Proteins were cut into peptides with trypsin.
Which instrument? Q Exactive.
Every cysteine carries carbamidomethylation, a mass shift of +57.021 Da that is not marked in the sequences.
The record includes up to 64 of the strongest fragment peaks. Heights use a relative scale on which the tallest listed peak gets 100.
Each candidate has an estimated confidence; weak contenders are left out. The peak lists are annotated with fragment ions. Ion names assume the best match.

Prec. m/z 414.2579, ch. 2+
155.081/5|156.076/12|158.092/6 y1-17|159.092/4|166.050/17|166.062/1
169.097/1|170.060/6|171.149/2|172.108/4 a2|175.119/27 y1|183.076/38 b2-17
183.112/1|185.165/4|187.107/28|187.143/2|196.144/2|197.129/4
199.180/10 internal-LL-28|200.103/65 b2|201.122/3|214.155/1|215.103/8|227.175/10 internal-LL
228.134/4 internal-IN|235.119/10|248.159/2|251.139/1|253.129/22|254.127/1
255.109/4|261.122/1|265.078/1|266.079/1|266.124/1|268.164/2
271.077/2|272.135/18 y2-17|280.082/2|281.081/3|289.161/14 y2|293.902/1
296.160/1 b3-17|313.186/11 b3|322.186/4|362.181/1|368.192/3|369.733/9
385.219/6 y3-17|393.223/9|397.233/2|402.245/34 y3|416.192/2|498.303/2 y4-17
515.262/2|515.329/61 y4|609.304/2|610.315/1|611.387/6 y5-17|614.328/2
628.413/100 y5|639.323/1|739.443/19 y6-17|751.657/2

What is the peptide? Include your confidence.
AQLLINR [confident]

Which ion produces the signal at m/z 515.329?
The peak at m/z 515.329 is the ion y4, which here means the last 4 residues (LINR), charge 1+.

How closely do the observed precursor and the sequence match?
Theory gives m/z 414.2585; the error is then -1.5 ppm.

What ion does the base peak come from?
m/z 628.413 is labelled y5, which refers to the last 5 residues (LLINR), charge 1+.